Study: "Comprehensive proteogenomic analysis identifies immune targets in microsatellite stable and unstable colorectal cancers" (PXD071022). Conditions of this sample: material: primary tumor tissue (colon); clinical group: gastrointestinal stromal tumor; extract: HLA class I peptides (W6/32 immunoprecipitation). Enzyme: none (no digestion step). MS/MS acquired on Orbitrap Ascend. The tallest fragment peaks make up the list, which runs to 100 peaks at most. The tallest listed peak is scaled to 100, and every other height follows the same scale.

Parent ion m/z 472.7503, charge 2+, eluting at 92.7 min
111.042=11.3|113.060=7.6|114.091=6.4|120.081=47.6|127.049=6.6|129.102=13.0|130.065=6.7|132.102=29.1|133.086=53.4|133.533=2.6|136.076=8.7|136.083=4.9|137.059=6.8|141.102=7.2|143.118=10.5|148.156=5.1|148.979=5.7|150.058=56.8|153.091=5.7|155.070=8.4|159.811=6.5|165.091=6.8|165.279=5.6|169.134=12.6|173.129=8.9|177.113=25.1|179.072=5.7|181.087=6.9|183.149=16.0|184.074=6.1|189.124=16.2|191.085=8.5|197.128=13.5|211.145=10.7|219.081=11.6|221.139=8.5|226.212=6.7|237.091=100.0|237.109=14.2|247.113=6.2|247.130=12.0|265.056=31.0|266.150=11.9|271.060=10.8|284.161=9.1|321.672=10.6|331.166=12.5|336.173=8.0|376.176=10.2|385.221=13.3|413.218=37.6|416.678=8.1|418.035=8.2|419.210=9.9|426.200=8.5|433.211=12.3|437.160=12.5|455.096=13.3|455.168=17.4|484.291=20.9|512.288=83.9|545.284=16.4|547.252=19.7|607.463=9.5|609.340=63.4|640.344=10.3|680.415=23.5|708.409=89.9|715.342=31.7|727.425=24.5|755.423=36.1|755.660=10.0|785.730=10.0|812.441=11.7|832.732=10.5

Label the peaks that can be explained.
y1 at 150.058, y2 at 237.091, y4 at 433.211, b2 at 197.128, b5 at 512.288, b6 at 609.340, b7 at 708.409, y2-H2O at 219.081, a2 at 169.134, a5 at 484.291, a7 at 680.415, PPA internal at 266.150, PVS internal at 284.161, PPAF internal at 413.218, F immonium at 120.081

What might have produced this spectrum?
VPPAFPVSM
Match confidence: 98%
Competing matches: none in contention

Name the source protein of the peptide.
SR-related and CTD-associated factor 8 (SCAF8, Q9UPN6), residues 655 to 663.